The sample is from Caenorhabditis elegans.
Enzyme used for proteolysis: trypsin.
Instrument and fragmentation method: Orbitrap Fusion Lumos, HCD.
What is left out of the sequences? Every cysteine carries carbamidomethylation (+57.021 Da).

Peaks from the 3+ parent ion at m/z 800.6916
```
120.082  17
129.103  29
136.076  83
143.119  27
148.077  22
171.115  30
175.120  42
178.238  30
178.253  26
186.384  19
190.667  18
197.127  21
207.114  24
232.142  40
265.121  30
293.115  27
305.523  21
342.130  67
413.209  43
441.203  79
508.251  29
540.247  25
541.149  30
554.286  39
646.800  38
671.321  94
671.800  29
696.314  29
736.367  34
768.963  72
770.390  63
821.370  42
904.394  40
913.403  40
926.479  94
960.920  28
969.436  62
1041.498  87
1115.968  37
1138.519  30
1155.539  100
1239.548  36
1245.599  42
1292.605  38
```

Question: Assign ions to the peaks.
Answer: y1 +R at 175.120, y2 +G at 232.142, y4 +FE at 508.251, y5 +Y at 671.321, y6 +V at 770.390, y8 +GV at 926.479, y9 +N[Deamidated] at 1041.498, y10 +N at 1155.539, y11 +H at 1292.605, y11 2+ at 646.800, y16 2+ at 969.436, b2 +VA at 171.115, y10-NH3 at 1138.519, y16-NH3 2+ at 960.920, a2 at 143.119, YE-CO internal at 265.121, YE internal at 293.115, imm F at 120.082, imm Y at 136.076

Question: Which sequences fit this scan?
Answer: VAYELCEDQHNN[Deamidated]GVVYFEGR
P(correct): 0.98

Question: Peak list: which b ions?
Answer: b2.

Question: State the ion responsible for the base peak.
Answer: The peak at m/z 1155.539 is the ion y10, which here means the last 10 residues (NNGVVYFEGR), charge 1+.

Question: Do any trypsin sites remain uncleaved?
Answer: None.